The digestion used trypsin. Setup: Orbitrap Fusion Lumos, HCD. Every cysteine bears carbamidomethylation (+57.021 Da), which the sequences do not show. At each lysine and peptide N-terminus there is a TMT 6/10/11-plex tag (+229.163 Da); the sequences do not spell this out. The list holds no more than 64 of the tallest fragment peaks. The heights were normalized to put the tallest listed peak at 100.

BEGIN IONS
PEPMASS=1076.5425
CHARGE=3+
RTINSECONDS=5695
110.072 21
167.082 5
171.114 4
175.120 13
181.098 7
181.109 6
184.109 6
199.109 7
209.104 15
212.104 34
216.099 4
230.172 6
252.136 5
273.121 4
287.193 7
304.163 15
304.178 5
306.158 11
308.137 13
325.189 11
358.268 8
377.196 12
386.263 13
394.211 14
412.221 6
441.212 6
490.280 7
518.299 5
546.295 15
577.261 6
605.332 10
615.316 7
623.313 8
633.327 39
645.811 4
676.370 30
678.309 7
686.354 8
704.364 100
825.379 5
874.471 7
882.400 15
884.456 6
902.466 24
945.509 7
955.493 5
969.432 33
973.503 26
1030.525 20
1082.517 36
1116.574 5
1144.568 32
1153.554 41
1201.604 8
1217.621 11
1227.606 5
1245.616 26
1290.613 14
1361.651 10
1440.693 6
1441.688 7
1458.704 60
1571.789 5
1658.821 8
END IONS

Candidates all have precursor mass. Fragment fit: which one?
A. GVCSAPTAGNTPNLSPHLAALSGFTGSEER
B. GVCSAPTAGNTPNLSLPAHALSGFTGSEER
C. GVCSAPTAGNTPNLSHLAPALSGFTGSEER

B.

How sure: 0.99
Annotation:
| m/z | ion |
|---|---|
| 110.07 | H immonium |
| 171.11 | internal PT-CO |
| 175.12 | y1 |
| 181.10 | internal PT-H2O |
| 181.11 | internal AH-CO |
| 184.11 | internal PN-CO |
| 199.11 | internal PT |
| 209.10 | internal AH |
| 212.10 | internal PN |
| 216.10 | internal NT |
| 230.17 | cleaved tag |
| 273.12 | internal GNT |
| 287.19 | b1 |
| 304.16 | y2 |
| 306.16 | internal PAH |
| 325.19 | internal PNL |
| 358.27 | a2 |
| 377.20 | internal PAHA |
| 386.26 | b2 |
| 412.22 | internal PNLS |
| 441.21 | internal PTAGN |
| 490.28 | internal PAHAL |
| 518.30 | a3 |
| 546.30 | b3 |
| 577.26 | y5 |
| 605.33 | a4 |
| 615.32 | b4-H2O |
| 633.33 | b4 |
| 645.81 | y12 2+ |
| 676.37 | a5 |
| 678.31 | y6 |
| 686.35 | b5-H2O |
| 704.36 | b5 |
| 825.38 | y7 |
| 874.47 | a7 |
| 882.40 | y8 |
| 884.46 | b7-H2O |
| 902.47 | b7 |
| 945.51 | a8 |
| 955.49 | b8-H2O |
| 969.43 | y9 |
| 973.50 | b8 |
| 1030.53 | b9 |
| 1082.52 | y10 |
| 1116.57 | a10 |
| 1144.57 | b10 |
| 1153.55 | y11 |
| 1217.62 | a11 |
| 1227.61 | b11-H2O |
| 1245.62 | b11 |
| 1290.61 | y12 |
| 1361.65 | y13 |
| 1440.69 | y14-H2O |
| 1441.69 | y14-NH3 |
| 1458.70 | y14 |
| 1571.79 | y15 |
| 1658.82 | y16 |